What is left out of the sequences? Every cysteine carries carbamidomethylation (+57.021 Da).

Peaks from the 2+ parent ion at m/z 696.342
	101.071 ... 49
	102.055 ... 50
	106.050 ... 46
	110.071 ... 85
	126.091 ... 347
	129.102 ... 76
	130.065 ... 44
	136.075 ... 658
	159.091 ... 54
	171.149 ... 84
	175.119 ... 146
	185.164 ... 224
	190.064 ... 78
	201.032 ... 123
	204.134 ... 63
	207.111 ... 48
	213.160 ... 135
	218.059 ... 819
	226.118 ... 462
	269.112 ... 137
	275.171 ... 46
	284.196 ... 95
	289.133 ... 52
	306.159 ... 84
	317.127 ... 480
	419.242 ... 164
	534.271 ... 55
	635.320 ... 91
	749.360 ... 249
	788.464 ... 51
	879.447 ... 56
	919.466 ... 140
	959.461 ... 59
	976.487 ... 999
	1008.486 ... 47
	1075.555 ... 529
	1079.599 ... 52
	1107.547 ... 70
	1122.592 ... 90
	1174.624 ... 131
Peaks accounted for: 175.119 is y1, 306.159 is y2, 419.242 is y3, 534.271 is y4, 635.320 is y5, 749.360 is y6, 919.466 is y7, 976.487 is y8, 1075.555 is y9, 1174.624 is y10, 218.059 is b2, 317.127 is b3, 959.461 is y8-17, 190.064 is a2, 289.133 is a3, 126.091 is immonium K(ac)-17
Call: GCVVGK(ac)NTDIMR (high)
Molecular formula: C56H98N18O19S2 | Theoretical neutral mass: 1390.6697 Da | Bond coverage: 10 of 11 | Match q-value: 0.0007 | Protein match: Mannose-1-phosphate guanyltransferase (SCO1388, Q9KZP4) | Protein's organism: Streptomyces coelicolor | Precursor neutral mass: 1390.669 Da

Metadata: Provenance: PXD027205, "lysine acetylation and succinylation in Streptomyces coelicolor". The analysed material came from Streptomyces coelicolor. Sample details: strain: M145; material: mycelium cells; medium: TSB with 50 mM glucose; time: log phase, 2 days. Cleaved with trypsin. Mass spectrometer Q Exactive HF-X, fragmentation HCD.